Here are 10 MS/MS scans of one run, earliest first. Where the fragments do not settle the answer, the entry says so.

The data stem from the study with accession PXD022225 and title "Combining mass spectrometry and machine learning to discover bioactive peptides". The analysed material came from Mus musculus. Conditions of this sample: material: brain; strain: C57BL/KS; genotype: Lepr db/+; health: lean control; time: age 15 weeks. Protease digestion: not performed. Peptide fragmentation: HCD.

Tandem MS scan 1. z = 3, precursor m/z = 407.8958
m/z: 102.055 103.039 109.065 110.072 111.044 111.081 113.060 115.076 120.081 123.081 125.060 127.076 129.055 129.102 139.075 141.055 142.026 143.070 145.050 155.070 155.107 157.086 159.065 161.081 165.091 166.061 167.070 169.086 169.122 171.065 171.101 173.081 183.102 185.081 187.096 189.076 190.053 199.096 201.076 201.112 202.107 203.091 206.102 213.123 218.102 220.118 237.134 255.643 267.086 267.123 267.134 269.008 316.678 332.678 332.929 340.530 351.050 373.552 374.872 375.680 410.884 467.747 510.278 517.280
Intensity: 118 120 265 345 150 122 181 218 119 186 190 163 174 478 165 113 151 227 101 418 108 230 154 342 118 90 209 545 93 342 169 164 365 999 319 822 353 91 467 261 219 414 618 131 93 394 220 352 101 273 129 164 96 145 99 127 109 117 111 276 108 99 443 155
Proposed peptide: unknown
Observed mass: 1220.666 Da

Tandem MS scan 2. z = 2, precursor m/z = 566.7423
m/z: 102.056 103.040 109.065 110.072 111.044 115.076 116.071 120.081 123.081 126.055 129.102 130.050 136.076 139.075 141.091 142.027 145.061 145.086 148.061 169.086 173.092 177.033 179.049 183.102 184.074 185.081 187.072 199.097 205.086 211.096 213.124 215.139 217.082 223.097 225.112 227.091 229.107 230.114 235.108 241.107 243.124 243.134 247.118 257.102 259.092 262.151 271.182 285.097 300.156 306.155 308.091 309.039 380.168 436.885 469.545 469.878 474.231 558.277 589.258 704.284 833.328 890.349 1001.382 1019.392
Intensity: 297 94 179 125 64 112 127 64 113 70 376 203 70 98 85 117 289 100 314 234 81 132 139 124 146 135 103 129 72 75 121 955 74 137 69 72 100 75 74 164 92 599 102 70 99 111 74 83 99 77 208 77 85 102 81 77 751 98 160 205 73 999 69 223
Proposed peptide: LEGEDDPDRS
ID confidence: confident, 99%
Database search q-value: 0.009
From protein: Chromogranin-A (Chga, P26339)
Taxon: Mus musculus
Observed mass: 1131.470 Da
Peaks accounted for: {"102.056": "imm. E", "215.139": "a2", "243.134": "b2", "262.151": "y2", "300.156": "b3", "474.231": "y4", "589.258": "y5", "704.284": "y6", "833.328": "y7", "890.349": "y8", "1001.382": "y9-H2O", "1019.392": "y9"}

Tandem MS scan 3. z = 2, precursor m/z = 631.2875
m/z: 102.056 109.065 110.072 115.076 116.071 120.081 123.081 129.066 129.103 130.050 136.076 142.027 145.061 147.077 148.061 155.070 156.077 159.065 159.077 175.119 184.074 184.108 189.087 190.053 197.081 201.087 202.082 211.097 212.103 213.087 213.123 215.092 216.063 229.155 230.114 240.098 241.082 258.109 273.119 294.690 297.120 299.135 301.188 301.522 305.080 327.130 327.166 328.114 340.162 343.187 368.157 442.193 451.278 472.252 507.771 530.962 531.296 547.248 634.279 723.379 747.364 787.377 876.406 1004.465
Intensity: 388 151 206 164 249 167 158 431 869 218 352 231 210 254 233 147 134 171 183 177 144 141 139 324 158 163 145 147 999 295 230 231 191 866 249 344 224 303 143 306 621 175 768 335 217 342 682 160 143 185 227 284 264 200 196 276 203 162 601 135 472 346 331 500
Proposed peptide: EQGAELSNEER
ID confidence: confident, 99%
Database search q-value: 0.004
Observed mass: 1260.560 Da
Peaks accounted for: {"102.056": "a1", "175.119": "y1", "230.114": "a2", "240.098": "b2-H2O", "241.082": "b2-NH3", "258.109": "b2", "297.120": "b3-H2O", "368.157": "b4-H2O", "547.248": "y4", "634.279": "y5", "747.364": "y6", "876.406": "y7", "1004.465": "y9"}

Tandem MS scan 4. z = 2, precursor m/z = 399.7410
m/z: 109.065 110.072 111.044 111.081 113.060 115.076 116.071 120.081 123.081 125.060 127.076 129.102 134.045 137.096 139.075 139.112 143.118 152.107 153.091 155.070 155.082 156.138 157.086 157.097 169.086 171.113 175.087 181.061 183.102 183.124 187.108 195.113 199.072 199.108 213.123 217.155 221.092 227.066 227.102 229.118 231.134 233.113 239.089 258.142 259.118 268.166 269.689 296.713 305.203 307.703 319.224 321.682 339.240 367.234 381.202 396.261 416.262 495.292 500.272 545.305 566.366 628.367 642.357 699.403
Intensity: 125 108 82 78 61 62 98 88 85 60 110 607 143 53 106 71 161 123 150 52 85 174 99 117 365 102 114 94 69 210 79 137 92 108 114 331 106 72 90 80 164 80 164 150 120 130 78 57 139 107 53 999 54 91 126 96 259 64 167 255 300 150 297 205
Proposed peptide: VAKPGLVD
ID confidence: fairly confident, 90%
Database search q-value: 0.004
From protein: ATP synthase peripheral stalk subunit d, mitochondrial (Atp5pd, Q9DCX2)
Taxon: Mus musculus
Observed mass: 797.467 Da
Peaks accounted for: {"134.045": "y1", "143.118": "a2", "171.113": "b2", "233.113": "y2", "396.261": "b4", "500.272": "y5", "566.366": "b6", "628.367": "y6", "699.403": "y7"}

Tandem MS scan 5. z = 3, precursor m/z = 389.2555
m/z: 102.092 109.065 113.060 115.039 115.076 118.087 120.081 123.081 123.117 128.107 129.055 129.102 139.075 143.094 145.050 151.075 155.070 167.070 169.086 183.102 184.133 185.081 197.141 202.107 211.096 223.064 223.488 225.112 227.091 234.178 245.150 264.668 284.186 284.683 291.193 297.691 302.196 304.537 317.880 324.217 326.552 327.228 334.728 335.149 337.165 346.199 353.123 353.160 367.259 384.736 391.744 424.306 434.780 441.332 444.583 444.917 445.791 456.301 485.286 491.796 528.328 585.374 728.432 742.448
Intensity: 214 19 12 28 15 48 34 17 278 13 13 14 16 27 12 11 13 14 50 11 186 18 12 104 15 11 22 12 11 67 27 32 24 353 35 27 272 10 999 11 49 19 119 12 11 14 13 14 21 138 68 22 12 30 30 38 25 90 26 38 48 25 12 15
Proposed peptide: unassigned
Observed mass: 1164.745 Da

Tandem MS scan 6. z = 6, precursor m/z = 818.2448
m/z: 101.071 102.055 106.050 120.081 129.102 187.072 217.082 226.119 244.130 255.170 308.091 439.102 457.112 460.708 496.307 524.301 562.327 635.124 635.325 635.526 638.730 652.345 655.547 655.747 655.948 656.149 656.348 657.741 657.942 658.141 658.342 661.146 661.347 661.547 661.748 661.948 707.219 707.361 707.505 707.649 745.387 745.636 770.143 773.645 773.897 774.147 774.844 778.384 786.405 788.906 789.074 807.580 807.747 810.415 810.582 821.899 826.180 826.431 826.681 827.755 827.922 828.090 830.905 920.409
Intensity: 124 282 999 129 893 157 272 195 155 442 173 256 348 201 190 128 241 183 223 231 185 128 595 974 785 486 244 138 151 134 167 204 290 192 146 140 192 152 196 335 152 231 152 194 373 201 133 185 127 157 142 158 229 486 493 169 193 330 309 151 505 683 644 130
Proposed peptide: no peptide assigned
Observed mass: 4903.425 Da

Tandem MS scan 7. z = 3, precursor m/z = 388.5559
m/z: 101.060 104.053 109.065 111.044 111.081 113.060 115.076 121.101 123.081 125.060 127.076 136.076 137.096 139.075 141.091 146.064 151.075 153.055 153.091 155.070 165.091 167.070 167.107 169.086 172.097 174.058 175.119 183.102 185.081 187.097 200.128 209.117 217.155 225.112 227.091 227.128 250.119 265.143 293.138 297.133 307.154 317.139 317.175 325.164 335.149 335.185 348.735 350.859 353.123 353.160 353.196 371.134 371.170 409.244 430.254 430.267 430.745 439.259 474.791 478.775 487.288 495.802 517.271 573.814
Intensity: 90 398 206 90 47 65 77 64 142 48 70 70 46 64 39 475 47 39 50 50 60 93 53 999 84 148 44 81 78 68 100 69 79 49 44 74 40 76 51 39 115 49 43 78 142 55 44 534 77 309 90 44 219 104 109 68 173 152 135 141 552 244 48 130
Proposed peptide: none found
Observed mass: 1162.646 Da

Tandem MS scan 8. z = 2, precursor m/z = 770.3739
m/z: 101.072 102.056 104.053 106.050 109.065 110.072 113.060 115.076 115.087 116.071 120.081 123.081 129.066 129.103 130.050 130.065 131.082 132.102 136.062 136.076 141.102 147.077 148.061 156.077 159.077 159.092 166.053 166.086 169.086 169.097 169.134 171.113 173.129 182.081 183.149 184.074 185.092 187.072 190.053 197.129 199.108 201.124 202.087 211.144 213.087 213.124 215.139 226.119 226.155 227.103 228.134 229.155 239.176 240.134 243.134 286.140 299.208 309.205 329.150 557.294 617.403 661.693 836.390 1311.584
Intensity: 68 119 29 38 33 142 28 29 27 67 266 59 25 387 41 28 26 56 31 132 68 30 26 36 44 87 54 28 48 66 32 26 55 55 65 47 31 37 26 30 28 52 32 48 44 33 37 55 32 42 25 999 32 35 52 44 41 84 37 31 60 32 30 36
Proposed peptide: unknown
Observed mass: 1538.733 Da

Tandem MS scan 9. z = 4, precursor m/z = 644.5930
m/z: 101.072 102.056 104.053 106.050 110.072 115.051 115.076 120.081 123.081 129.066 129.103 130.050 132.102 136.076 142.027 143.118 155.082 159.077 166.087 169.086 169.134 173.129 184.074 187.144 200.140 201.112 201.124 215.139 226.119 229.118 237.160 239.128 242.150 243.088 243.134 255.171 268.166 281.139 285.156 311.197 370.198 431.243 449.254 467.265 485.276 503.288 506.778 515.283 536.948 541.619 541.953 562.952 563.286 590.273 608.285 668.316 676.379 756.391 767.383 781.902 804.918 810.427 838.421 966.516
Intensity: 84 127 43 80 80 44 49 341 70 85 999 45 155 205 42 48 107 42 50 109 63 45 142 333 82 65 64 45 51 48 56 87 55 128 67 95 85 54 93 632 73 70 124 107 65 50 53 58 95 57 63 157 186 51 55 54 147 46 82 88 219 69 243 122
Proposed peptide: unknown
Observed mass: 2574.343 Da

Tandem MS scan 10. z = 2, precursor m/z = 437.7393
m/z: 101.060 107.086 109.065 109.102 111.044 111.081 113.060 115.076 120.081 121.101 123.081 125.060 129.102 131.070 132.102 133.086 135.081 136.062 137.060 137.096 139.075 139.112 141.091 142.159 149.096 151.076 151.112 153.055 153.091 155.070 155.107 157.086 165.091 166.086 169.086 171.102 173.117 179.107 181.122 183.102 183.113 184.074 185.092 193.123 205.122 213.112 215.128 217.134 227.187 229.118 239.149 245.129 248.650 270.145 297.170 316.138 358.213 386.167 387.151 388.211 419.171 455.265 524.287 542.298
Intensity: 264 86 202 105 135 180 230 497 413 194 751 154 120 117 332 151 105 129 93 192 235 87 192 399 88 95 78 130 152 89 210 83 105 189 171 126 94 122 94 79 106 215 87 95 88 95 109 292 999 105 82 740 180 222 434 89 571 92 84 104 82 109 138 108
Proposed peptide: PFLPSSNL
ID confidence: leaning, 80%
Observed mass: 873.464 Da
Peaks accounted for: {"120.081": "imm. F", "132.102": "y1", "217.134": "a2", "229.118": "y2-NH3", "245.129": "b2", "358.213": "b3", "386.167": "internal PSSN", "455.265": "b4", "524.287": "b5-H2O", "542.298": "b5"}